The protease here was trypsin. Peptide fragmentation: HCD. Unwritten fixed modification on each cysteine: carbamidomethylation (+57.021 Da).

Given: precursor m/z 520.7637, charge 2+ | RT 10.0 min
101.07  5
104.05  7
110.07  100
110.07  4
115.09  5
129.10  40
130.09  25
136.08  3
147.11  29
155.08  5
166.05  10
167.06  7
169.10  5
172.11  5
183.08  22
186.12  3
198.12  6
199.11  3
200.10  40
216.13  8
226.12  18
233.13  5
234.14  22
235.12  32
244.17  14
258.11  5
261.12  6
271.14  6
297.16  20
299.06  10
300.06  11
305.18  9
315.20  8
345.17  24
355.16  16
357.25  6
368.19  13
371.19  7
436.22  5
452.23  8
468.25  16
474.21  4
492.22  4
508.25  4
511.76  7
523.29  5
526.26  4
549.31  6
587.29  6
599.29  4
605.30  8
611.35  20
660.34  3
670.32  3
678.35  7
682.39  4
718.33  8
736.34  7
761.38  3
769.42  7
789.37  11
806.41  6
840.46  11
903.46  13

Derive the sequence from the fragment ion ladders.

From precursor m/z 520.7637 and charge 2+, the neutral mass comes to 1039.513 Da.

y ions: C-terminus first, starting mass water plus a proton (19.018):
y1 147.11: +128.09 = K
y2 234.14: +87.03 = S
y3 305.18: +71.04 = A
y4 436.22: +131.04 = M
y5 549.31: +113.09 = L/I
y6 678.35: +129.04 = E
y7 806.41: +128.06 = Q
y8 903.46: +97.05 = P
Final y -> MH+: 137.06 = H

b series, reading in from the N-terminus, initial value a proton (1.007):
b2 235.12: +234.11 = a gap, perhaps A + Y, or F + S, or H + P
b4 492.22: +257.10 = a gap, perhaps A + W, or C(+57.02) + P, or E + Q
b5 605.30: +113.08 = L/I
b6 736.34: +131.04 = M
Difference between MH+ less water and the last b ion: 286.17 = a gap (residues unknown)

It matches HPQELMASK, which is 1039.512 Da by calculation. The masses do not tell L from I, so that choice is not read from the ladders.

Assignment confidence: almost certain
Peaks accounted for: 147.11: y1, 234.14: y2, 305.18: y3, 436.22: y4, 549.31: y5, 678.35: y6, 806.41: y7, 903.46: y8, 452.23: y8²⁺, 235.12: b2, 492.22: b4, 605.30: b5, 736.34: b6, 129.10: y1-H2O, 130.09: y1-NH3, 216.13: y2-H2O, 345.17: b3-H2O, 474.21: b4-H2O, 587.29: b5-H2O, 718.33: b6-H2O, 789.37: b7-H2O, 511.76: precursor-H2O²⁺, 198.12: int. PQ-CO, 226.12: int. PQ, 258.11: int. QE, 355.16: int. PQE, 371.19: int. QEL, 468.25: int. PQEL, 599.29: int. PQELM, 670.32: int. PQELMA, 101.07: Imm-Q, 104.05: Imm-M, 110.07: Imm-H
Probable co-eluting peptide: AQASAPAQAPK/2 at m/z 520.28, with 200.10: b2, 244.17: y2, 271.14: b3, 315.20: y3, 526.26: b6, 611.35: y6, 682.39: y7, 769.42: y8, 840.46: y9